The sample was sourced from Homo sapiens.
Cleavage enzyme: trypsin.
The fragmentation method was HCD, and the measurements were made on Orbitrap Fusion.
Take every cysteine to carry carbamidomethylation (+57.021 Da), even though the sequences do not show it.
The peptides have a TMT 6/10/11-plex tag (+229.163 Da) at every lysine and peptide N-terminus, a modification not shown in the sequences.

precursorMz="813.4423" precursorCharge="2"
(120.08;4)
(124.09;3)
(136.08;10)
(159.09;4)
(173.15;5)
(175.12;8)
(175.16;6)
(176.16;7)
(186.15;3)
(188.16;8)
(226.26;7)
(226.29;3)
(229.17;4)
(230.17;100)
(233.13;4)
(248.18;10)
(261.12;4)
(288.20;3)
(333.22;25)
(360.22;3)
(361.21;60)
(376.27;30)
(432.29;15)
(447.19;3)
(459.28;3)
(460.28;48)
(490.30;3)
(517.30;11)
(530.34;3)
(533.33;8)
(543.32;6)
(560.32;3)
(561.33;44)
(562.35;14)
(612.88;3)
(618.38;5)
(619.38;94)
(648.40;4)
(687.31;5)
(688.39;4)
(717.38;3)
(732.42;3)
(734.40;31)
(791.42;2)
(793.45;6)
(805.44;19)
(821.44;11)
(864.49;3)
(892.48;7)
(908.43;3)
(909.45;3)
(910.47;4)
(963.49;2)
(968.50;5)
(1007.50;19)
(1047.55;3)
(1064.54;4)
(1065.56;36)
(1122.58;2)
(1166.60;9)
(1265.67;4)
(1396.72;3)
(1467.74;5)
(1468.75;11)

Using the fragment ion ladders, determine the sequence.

Precursor m/z = 813.4423, charge = 2+, neutral mass = 1624.870 Da.

y series (read from the C-terminus; start 19.018, water plus a proton):
y1 376.27: +357.25 = K(+229.16)
y2 562.35: +186.08 = W
y3 619.38: +57.03 = G
y4 734.40: +115.02 = possibly D
y5 805.44: +71.04 = A
y6 968.50: +163.06 = Y
y7 1065.56: +97.06 = P
y8 1166.60: +101.04 = T
y9 1265.67: +99.07 = V
Delta (MH+ - last y): 360.21 = M with the terminal +229.16

The b series goes from the N-terminus, and its starting value is a proton (1.007):
b1 361.21: +360.20 = M with the terminal +229.16
b2 460.28: +99.07 = V
b3 561.33: +101.05 = T
b5 821.44: +260.11 = a gap consistent with L/I + M(+15.99), or P + Y
b6 892.48: +71.04 = A
b7 1007.50: +115.02 = possibly D
b8 1064.54: +57.04 = G
From the last b ion to the whole peptide (MH+, less water): 543.33 = a gap consistent with K(+229.16) + W

These steps get as far as MVTPYA[115.02 Da]GWK, leaving the gaps open.

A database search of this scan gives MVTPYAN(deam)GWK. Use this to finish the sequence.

Gap 115.02 -> N(deam) (115.027)
Total: 1624.869 Da calculated, 1624.870 Da from the precursor.

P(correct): 0.99
Identified fragments: 136.08 (imm. Y); 159.09 (imm. W); 230.17 (tag ion); 233.13 (int. PY-CO); 261.12 (int. PY); 333.22 (a1); 361.21 (b1); 376.27 (y1); 432.29 (a2); 447.19 (int. PYAN(deam)); 460.28 (b2); 533.33 (a3); 543.32 (b3-H2O); 561.33 (b3); 562.35 (y2); 619.38 (y3); 734.40 (y4); 805.44 (y5); 821.44 (b5); 864.49 (a6); 892.48 (b6); 968.50 (y6); 1007.50 (b7); 1064.54 (b8); 1065.56 (y7); 1166.60 (y8); 1265.67 (y9)